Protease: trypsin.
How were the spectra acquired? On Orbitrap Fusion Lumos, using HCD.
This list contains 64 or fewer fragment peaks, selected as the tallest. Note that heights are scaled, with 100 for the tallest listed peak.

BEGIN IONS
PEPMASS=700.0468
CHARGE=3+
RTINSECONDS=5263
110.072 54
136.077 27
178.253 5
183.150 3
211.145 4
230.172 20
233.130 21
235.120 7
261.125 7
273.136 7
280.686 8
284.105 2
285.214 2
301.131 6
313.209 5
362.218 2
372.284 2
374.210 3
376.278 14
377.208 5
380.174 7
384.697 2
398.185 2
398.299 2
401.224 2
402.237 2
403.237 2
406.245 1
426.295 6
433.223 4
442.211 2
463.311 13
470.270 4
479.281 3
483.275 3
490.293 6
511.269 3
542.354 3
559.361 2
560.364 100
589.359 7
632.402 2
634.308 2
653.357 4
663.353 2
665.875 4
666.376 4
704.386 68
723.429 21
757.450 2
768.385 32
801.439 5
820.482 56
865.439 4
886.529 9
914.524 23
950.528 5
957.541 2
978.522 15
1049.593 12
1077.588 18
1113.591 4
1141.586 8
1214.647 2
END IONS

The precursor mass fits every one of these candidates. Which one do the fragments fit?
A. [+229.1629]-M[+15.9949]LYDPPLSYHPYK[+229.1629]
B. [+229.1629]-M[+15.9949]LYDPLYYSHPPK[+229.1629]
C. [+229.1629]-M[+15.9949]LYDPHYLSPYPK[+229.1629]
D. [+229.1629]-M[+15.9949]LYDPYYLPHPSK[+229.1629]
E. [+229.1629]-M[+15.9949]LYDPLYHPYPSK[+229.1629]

E - [+229.1629]-M[+15.9949]LYDPLYHPYPSK[+229.1629].

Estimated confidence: 99%
Peak annotations: 110.072 = H immonium; 136.077 = Y immonium; 183.150 = int PL-CO; 211.145 = int PL; 230.172 = tag ion; 233.130 = int PY-CO; 235.120 = int HP; 261.125 = int PY; 273.136 = int YH-CO; 280.686 = y3++; 301.131 = int YH; 362.218 = y4++; 374.210 = int PLY; 376.278 = y1; 377.208 = b1; 398.185 = int YHP; 426.295 = b2-CH4SO; 463.311 = y2; 470.270 = y6-H2O++; 490.293 = b2; 511.269 = int PLYH; 542.354 = y3-H2O; 560.364 = y3; 589.359 = b3-CH4SO; 653.357 = b3; 665.875 = y9++; 666.376 = y9++ isotope; 704.386 = b4-CH4SO; 723.429 = y4; 768.385 = b4; 801.439 = b5-CH4SO; 820.482 = y5; 865.439 = b5; 914.524 = b6-CH4SO; 950.528 = a6; 957.541 = y6; 978.522 = b6; 1077.588 = b7-CH4SO; 1113.591 = a7; 1141.586 = b7; 1214.647 = b8-CH4SO